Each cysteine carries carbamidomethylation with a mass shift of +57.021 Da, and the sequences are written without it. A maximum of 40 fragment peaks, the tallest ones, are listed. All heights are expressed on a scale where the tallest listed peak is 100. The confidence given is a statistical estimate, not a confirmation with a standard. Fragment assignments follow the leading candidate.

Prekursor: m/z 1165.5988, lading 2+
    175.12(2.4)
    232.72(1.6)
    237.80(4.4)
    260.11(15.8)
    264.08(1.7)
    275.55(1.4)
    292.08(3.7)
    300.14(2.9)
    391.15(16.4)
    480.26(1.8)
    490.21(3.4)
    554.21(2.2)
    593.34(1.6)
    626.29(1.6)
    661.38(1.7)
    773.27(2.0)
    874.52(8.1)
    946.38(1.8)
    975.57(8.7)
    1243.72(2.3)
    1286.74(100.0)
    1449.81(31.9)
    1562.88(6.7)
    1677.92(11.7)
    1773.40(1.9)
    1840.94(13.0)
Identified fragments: 175.12 (y1), 480.26 (y4), 593.34 (y5), 874.52 (y8), 975.57 (y9), 1286.74 (y12), 1449.81 (y13), 1562.88 (y14), 1677.92 (y15), 260.11 (b2), 391.15 (b3), 490.21 (b4), 264.08 (int. CM-CO), 292.08 (int. CM), 554.21 (int. CMVY)
Candidates, best first:
- VCMVYDLYPTLTPLAIAYAR (prob. 0.99)
Formula: C108H168N24O29S2
Calculated monoisotopic mass: 2329.1850 Da
Intensity explained: 86%
Cleavages seen: 12 of 19
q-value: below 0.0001
From protein: Bifunctional purine biosynthesis protein ATIC (Atic, O35567)
Position in protein: 286-305
Protein's organism: Rattus norvegicus
Order not fixed by the main ion series: V1-C2, P9-L11, P13-A15, A17-A19

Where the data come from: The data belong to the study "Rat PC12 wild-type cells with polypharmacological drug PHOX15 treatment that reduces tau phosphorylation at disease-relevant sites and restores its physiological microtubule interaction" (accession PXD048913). The specimen is from Rattus norvegicus. Protease: trypsin. Source instrument: Q Exactive.